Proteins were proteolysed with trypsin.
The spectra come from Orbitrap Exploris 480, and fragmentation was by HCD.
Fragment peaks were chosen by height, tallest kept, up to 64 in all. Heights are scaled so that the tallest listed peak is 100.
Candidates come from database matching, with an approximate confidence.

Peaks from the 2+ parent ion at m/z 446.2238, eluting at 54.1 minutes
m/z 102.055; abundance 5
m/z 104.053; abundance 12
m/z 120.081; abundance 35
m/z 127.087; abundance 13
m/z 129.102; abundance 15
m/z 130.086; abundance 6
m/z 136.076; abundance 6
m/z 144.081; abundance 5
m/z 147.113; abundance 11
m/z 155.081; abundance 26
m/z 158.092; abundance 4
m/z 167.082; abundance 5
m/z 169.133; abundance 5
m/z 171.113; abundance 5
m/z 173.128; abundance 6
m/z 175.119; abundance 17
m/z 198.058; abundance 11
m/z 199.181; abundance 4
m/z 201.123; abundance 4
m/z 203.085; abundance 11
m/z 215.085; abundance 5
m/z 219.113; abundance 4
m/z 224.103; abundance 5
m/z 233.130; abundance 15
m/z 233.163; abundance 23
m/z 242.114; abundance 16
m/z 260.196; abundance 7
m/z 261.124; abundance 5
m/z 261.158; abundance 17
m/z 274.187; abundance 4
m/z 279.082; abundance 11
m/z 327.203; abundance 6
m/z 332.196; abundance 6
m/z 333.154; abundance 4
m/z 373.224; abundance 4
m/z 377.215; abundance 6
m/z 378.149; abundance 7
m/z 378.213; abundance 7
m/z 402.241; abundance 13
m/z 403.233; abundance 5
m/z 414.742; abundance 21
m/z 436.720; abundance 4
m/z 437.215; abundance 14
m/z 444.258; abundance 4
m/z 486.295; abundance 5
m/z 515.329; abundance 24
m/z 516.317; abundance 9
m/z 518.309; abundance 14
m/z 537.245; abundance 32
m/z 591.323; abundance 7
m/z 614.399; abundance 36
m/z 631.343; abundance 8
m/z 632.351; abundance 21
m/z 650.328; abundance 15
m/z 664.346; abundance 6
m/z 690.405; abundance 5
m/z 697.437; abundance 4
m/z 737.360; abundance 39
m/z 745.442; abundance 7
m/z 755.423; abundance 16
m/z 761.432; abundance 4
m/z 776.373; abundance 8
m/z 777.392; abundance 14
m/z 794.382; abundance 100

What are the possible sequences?
* PGSIC[Carbamidomethyl]TTR (99%)

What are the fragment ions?
127.09 a2
155.08 b2
158.09 y1-NH3
175.12 y1
224.10 b3-H2O
242.11 b3
377.22 y3
437.22 prec-H2O++
537.25 y4
650.33 y5
737.36 y6
776.37 y7-H2O
794.38 y7

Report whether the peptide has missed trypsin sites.
Zero missed sites.

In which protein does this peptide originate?
Inosine-5'-monophosphate dehydrogenase (guaB, Q8A126, Bacteroides thetaiotaomicron), residues 305 to 312; number of other genes with the same peptide: 3.